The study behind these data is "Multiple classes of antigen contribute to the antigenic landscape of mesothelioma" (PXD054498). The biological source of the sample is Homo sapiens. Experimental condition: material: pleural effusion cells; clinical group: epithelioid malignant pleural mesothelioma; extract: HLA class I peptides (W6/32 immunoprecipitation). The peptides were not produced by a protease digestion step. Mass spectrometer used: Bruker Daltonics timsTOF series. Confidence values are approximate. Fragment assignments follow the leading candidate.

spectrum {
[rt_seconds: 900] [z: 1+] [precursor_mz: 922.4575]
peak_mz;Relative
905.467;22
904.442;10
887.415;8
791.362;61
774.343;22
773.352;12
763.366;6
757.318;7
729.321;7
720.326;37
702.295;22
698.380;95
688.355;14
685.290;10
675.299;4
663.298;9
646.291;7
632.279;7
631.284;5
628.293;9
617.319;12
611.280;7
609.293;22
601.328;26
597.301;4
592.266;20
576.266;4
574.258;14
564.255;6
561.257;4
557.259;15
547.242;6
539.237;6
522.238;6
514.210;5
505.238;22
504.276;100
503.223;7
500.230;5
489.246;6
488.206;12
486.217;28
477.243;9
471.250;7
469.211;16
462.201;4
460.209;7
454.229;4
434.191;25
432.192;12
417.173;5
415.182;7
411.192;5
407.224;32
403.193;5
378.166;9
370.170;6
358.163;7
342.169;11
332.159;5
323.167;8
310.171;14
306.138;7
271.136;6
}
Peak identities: 617.32 y6+, 688.36 y7+ +A, 306.14 b3+ +YAA, 434.19 b4+ +Q, 505.24 b5+ +A, 592.27 b6+ +S, 720.33 b7+ +Q, 791.36 b8+ +A, 471.25 y5-H2O+, 417.17 b4-NH3+, 488.21 b5-NH3+, 574.26 b6-H2O+, 773.35 b8-H2O+, 774.34 b8-NH3+, 477.24 a5+, 763.37 a8+, 904.44 precursor-H2O+, 271.14 internal-AAQ, 342.17 internal-AAQA, 358.16 internal-AQAS
Peptide: YAAQASQAL
Estimated confidence: 99%
Precursor mass error: -5.8 ppm; Cleavages seen: 7 of 8; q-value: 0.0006; Observed mass: 921.450 Da; Residues whose order the peaks leave open: Y1-A2